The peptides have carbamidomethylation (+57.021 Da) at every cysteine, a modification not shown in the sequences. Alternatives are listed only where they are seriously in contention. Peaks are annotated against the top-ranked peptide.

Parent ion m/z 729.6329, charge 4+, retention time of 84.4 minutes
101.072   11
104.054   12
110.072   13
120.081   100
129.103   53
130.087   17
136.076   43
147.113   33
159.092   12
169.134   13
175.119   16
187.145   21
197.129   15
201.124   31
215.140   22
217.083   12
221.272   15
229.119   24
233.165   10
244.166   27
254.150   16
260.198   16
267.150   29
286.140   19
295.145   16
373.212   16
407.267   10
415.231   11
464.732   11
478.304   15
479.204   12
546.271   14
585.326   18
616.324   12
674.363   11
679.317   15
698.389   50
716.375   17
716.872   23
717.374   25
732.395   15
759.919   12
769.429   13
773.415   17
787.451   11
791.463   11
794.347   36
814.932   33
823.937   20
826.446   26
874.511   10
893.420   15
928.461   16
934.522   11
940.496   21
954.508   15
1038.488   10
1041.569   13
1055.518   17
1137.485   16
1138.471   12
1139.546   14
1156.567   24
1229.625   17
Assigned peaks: y1 at 147.11 | y2 at 260.20 | y3 at 407.27 | y4 at 478.30 | y6 at 698.39 | y7 at 769.43 | y8 at 826.45 | y9 at 940.50 | y10 at 1055.52 | y11 at 1156.57 | b5 at 585.33 | b6 at 732.40 | b13 2+ at 716.87 | b14 2+ at 773.42 | b15 2+ at 823.94 | b20 3+ at 716.38 | y1-H2O at 129.10 | y1-NH3 at 130.09 | y10-NH3 at 1038.49 | y11-NH3 at 1139.55 | b15-H2O 2+ at 814.93 | LT-CO internal at 187.15 | LT-H2O internal at 197.13 | EV-CO internal at 201.12 | LT internal at 215.14 | SE internal at 217.08 | EV internal at 229.12 | imm. F at 120.08 | imm. Y at 136.08 | b13 2+ isotope at 717.37
Peptide call: KEVEVFKSEDALGLTITDNGAGYAFIK, near certain, 99%
Calculated mass: 2914.4964 Da
Error: +2.1 ppm
Intensity explained: 60%
Bond coverage: 15 of 26
Organism: Homo sapiens
Observed mass: 2914.502 Da

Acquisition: Sample source (organism): Homo sapiens. Experimental condition: material: bladder tissue; method: LC-MS/MS, Q Exactive HF. The digesting enzyme was trypsin. Tandem mass spectra were obtained by HCD.